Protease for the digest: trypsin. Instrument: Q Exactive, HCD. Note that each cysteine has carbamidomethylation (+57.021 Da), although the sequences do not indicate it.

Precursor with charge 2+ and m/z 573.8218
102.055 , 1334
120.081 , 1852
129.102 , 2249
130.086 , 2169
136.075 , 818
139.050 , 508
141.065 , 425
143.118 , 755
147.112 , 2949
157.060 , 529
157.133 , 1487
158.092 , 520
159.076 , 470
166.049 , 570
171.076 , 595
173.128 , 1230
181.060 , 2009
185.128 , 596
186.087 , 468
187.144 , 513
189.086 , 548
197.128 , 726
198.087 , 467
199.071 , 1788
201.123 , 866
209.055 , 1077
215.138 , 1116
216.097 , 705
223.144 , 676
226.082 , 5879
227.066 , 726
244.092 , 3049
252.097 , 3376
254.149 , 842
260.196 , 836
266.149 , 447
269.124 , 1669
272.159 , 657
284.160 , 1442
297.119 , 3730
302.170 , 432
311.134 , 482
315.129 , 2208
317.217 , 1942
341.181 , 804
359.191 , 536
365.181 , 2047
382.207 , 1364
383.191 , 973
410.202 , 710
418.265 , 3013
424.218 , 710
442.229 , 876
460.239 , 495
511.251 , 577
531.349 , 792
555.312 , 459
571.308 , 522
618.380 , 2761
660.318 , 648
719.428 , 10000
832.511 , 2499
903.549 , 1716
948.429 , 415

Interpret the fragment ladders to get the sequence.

Taking the precursor at m/z 573.8218 with its charge of 2+, we get a neutral mass of 1145.629 Da.

For the y series, read from the C-terminus and start from water plus a proton (19.018):
y1 147.112: +128.094 = K
y2 260.196: +113.084 = L/I
y3 317.217: +57.021 = G
y4 418.265: +101.048 = T
y5 531.349: +113.084 = L/I
y6 618.380: +87.031 = S
y7 719.428: +101.048 = T
y8 832.511: +113.083 = L/I
y9 903.549: +71.038 = A
Subtracting the last y ion from MH+: 243.09 = a gap (could be D + Q, or E + N, or G + W, in either order)

b series, N-terminal end first, starting from the mass of a proton (1.007):
b2 244.092: +243.085 = a gap (could be D + Q, or E + N, or G + W, in either order)
b3 315.129: +71.037 = A

Combined: [243.085 Da]ALTSLTGLK. These steps give only the mass of each gap. Mass does not tell L from I, so L stands for either.

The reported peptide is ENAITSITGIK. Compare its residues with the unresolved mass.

The gap of 243.085 is EN, calculated 243.086.
Whole peptide: calculated 1145.629 Da, measured 1145.629.

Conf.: 99%
Explained peaks:
| m/z | ion |
|---|---|
| 102.055 | a1 |
| 129.102 | y1-H2O |
| 130.086 | y1-NH3 |
| 141.065 | int(TG-H2O) |
| 147.112 | y1 |
| 157.133 | int(AI-CO) |
| 158.092 | int(NA-CO) |
| 159.076 | int(TG) |
| 171.076 | int(TS-H2O) |
| 173.128 | int(SI-CO) |
| 185.128 | int(AI) |
| 186.087 | int(NA) |
| 187.144 | int(IT-CO) |
| 189.086 | int(TS) |
| 197.128 | int(IT-H2O) |
| 201.123 | int(SI) |
| 215.138 | int(IT) |
| 216.097 | a2 |
| 226.082 | b2-H2O |
| 227.066 | b2-NH3 |
| 244.092 | b2 |
| 254.149 | int(ITG-H2O) |
| 260.196 | y2 |
| 272.159 | int(ITG) |
| 284.160 | int(ITS-H2O) |
| 297.119 | b3-H2O |
| 302.170 | int(ITS) |
| 315.129 | b3 |
| 317.217 | y3 |
| 359.191 | int(SITG) |
| 410.202 | b4-H2O |
| 418.265 | y4 |
| 511.251 | b5-H2O |
| 531.349 | y5 |
| 618.380 | y6 |
| 719.428 | y7 |
| 832.511 | y8 |
| 903.549 | y9 |